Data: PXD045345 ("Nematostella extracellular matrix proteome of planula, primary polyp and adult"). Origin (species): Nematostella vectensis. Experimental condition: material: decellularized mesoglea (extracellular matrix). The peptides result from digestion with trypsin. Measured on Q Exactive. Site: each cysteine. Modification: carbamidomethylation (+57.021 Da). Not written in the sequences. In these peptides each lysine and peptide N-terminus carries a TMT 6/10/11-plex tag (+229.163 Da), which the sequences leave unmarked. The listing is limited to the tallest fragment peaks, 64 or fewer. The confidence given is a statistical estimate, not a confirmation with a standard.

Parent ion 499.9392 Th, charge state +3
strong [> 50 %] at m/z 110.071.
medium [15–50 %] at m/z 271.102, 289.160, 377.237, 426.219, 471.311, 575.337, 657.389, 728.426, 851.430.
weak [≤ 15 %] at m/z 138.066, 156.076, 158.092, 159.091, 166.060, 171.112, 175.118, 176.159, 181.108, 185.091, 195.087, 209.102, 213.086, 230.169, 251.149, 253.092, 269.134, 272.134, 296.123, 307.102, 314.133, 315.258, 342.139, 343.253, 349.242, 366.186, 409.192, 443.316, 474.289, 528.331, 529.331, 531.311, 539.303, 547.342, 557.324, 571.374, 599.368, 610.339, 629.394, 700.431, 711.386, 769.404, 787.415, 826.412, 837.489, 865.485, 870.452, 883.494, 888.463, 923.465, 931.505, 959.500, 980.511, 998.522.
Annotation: 110.07 (imm(H)); 158.09 (y1-NH3); 175.12 (y1); 185.09 (internal PD-CO); 195.09 (internal HG); 213.09 (internal PD); 230.17 (cleaved tag); 251.15 (internal IH); 272.13 (y3-NH3); 289.16 (y3); 296.12 (internal TPD-H2O); 314.13 (internal TPD); 349.24 (a1); 377.24 (b1); 409.19 (y4-NH3); 426.22 (y4); 474.29 (b2); 539.30 (y5); 547.34 (a3); 557.32 (b3-H2O); 575.34 (b3); 610.34 (y6); 711.39 (y7); 769.40 (b5-H2O); 787.42 (b5); 826.41 (y8); 870.45 (b6-H2O); 888.46 (b6); 923.47 (y9); 931.51 (a7); 959.50 (b7)
Interpretation: FPTPDTAIHGGR
Confidence: 0.99
Modified residues: only the fixed ones
Formula: C64[13C]4H105N18[15N]O19
Error: +1.3 ppm
Intensity explained: 55%
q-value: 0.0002
Protein match: Kinesin-like protein (NEMVEDRAFT_v1g227907, A7RG40)
Protein positions: 37-48
Order taken from the database: none